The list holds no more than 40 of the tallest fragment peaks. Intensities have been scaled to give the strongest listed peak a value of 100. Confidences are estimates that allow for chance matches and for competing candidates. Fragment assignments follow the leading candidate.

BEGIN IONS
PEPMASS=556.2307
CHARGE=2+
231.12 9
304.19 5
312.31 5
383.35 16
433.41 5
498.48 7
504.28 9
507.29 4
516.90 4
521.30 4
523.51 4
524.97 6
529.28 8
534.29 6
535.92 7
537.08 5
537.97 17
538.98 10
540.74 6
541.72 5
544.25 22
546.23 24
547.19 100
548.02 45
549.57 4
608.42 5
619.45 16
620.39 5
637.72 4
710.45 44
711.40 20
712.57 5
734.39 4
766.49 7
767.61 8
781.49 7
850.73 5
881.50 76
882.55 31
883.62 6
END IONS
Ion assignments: 304.19 -> y2 +ER, 433.41 -> y3 +E, 504.28 -> y4 +A, 619.45 -> y5 +D, 766.49 -> y6 +F, 881.50 -> y7 +D, 231.12 -> b2 +TE, 608.42 -> b5 +DFD, 547.19 -> precursor-H2O++, 620.39 -> y5 M+1, 882.55 -> y7 M+1
Sequence: TEDFDAEER
How sure: high, 99%
Mods: none
Elemental formula: C45H66N12O21
Theoretical neutral mass: 1110.4465 Da
Precursor mass error: +0.3 ppm
Bonds covered: 6 of 8
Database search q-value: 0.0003
Measured neutral mass: 1110.447 Da
Residues whose order the peaks leave open: T1-E2, E8-R9

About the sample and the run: Origin (species): Selaginella moellendorffii. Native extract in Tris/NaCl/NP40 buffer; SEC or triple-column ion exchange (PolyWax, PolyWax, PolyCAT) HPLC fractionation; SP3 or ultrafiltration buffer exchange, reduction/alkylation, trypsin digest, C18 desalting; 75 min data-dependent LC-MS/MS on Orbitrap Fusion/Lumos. Experimental condition: run type: fraction series; material: green tissue; extract: native protein extract, size exclusion chromatography; fraction: SEC fraction 06. The protease used was trypsin. Measurements were performed with Orbitrap Fusion Lumos as the instrument. MS2 resolution: low (0.5 m/z tolerance).